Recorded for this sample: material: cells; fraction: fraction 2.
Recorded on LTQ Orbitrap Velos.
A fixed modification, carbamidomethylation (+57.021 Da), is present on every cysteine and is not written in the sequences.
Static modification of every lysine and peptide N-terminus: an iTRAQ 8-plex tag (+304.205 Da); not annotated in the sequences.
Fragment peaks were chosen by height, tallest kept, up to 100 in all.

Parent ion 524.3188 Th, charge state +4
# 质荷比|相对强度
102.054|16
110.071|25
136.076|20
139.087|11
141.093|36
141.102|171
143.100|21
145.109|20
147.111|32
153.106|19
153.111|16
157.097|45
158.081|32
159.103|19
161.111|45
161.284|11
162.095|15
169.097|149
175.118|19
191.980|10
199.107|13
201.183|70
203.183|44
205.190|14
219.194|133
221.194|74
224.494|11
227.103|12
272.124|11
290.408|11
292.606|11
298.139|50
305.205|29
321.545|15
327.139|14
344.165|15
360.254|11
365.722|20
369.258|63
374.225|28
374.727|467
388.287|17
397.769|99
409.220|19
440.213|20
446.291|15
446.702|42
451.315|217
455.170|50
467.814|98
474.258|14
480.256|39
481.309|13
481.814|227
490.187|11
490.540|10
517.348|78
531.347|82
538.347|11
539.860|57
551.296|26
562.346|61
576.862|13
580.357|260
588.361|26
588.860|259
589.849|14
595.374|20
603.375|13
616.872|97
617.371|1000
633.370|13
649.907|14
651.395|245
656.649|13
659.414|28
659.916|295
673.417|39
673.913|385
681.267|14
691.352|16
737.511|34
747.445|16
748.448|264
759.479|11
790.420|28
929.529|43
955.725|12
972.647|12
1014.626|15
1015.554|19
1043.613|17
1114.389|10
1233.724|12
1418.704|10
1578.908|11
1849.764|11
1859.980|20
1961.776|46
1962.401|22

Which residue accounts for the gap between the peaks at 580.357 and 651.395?
Observed 71.038, residue mass 71.037, matched to alanine (A).

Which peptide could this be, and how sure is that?
KGPAVDGLPAEK, 99%

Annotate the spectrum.
- E immonium, 102.054
- PA-CO internal, 141.102
- PA internal, 169.097
- VDG internal, 272.124
- PAE internal, 298.139
- y4-H2O(2+), 365.722
- b1(2+), 369.258
- y4(2+), 374.727
- b2(2+), 397.769
- PAVDG internal, 440.213
- b3(2+), 446.291
- y1, 451.315
- b4(2+), 481.814
- b5(2+), 531.347
- y2-H2O, 562.346
- y2, 580.357
- b6(2+), 588.860
- b7(2+), 617.371
- y3, 651.395
- b8(2+), 673.913
- b1, 737.511
- y4, 748.448
- b7, 1233.724

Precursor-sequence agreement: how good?
Calculation gives m/z 524.3226, hence an error of -7.2 ppm.